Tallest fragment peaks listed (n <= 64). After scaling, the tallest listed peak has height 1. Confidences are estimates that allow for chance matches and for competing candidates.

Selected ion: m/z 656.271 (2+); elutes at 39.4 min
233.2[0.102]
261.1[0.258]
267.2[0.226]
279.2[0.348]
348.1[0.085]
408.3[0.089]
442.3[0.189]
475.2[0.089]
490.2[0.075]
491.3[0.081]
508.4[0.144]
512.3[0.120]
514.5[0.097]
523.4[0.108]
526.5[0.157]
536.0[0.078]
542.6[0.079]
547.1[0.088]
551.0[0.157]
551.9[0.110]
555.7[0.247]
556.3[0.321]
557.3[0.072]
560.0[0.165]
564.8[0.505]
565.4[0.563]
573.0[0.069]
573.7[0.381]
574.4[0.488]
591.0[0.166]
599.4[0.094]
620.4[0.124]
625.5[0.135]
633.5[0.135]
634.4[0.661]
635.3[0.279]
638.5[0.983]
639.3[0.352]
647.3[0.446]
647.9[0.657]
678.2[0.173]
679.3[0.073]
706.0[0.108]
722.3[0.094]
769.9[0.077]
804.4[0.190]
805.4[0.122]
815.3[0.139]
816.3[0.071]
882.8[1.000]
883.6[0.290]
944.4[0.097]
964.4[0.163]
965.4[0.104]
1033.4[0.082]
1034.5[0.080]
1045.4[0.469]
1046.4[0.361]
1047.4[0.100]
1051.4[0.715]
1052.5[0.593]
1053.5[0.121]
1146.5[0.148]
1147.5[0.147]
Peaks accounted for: 267.2 [y2], 634.4 [y5], 804.4 [y7], 964.4 [y8], 1051.4 [y9], 591.0 [y10^2], 261.1 [b2], 348.1 [b3], 678.2 [b6], 815.3 [b7], 408.3 [b7^2], 944.4 [b8], 1045.4 [b9], 523.4 [b9^2], 1146.5 [b10], 573.7 [b10^2], 1033.4 [y9-18], 490.2 [b4-18], 547.1 [b5-18], 233.2 [a2], 647.3 [prec-18^2], 635.3 [y5 13C], 679.3 [b6 13C], 805.4 [y7 13C], 816.3 [b7 13C], 965.4 [y8 13C], 1046.4 [b9 13C], 1052.5 [y9 13C]
Interpretation: MESC[+57.0215]GIHETTF
Est. probability: 99%
Chemical formula: C54H82N14O20S2
Share of listed intensity explained: 43%
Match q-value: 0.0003
Neutral mass: 1310.527 Da
Peptide ends: one end was not made by the enzyme

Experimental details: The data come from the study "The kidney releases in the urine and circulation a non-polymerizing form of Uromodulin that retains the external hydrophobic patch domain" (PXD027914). The specimen is from Homo sapiens. Experimental condition: method: Orbitrap Fusion Lumos, chymotrypsin digest, CID. Digested with chymotrypsin. Fragmentation = CID. Fragment tolerance: 0.5 m/z.